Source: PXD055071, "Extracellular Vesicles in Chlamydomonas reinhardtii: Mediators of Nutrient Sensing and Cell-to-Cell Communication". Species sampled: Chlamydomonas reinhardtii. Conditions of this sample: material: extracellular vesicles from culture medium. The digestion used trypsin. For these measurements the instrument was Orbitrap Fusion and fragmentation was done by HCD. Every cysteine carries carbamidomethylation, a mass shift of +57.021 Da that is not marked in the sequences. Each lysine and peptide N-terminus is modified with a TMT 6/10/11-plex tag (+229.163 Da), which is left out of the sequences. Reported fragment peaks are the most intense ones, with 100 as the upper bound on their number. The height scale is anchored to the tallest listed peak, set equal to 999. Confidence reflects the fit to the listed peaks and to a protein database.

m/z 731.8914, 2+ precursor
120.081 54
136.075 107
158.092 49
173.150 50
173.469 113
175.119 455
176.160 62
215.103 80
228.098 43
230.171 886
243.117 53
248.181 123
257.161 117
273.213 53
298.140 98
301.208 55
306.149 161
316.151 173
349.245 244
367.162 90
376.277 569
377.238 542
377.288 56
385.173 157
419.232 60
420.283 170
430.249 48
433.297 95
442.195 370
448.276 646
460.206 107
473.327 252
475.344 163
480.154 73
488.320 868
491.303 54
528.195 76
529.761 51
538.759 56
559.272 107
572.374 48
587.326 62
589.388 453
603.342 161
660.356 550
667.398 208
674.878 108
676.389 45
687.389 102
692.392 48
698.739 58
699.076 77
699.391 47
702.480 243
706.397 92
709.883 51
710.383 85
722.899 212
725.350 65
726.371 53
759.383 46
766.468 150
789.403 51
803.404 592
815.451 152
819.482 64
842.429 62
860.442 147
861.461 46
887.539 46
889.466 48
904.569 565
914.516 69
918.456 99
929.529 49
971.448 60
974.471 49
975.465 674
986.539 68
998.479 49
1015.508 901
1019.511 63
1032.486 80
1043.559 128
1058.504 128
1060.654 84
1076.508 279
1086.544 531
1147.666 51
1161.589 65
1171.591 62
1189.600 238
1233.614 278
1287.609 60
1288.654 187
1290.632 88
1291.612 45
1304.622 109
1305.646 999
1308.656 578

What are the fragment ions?
120.081 -> imm F, 158.092 -> y1-NH3, 175.119 -> y1, 230.171 -> tag ion, 257.161 -> y2-NH3, 349.245 -> a1, 377.238 -> b1, 420.283 -> a2, 448.276 -> b2, 488.320 -> y4, 528.195 -> internal PDAED, 603.342 -> y5, 660.356 -> b4, 842.429 -> b6-H2O, 860.442 -> b6, 918.456 -> y8, 975.465 -> b7, 998.479 -> y9-NH3, 1015.508 -> y9, 1058.504 -> b8-H2O, 1076.508 -> b8, 1086.544 -> y10, 1171.591 -> b9-H2O, 1189.600 -> b9, 1288.654 -> b10

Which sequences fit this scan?
FAPDAEDTLVR
Conf.: 0.99
Other candidates: none

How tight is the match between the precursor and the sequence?
Calculation gives m/z 731.8906, hence an error of +1.1 ppm.

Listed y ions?
y1, y4, y5, y8, y9 and y10.

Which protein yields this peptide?
Protein ROOT HAIR DEFECTIVE 3 homolog (CHLRE_10g439600v5, A0A2K3DAF4), residues 239 to 249.